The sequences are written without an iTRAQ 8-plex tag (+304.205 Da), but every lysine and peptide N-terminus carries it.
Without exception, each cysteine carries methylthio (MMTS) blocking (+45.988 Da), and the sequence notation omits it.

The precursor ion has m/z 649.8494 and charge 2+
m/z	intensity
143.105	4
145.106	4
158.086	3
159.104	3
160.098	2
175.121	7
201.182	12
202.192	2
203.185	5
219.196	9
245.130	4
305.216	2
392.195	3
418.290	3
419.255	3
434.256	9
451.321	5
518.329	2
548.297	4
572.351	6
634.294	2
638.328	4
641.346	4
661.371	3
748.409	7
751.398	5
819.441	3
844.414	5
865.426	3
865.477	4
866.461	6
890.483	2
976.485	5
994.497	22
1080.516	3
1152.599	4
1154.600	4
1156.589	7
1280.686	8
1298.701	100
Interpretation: ENLSAAFSR - very likely, 90%
Theoretical neutral mass: 1297.6933 Da | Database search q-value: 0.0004
Labelled peaks: parent = 1298.701; b1 = 434.256; y1 = 175.121; b4 = 748.409; y7 = 751.398; b2 = 548.297; y6 = 638.328; parent-17(2+) = 641.346; b5 = 819.441; b3 = 661.371; y3-17 = 392.195; b6 = 890.483

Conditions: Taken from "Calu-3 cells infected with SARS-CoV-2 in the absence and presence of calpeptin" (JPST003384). The sample was prepared from Homo sapiens. Sample details: strain: Calu-3; material: cells. The peptides result from digestion with trypsin. Data were collected on TripleTOF 5600.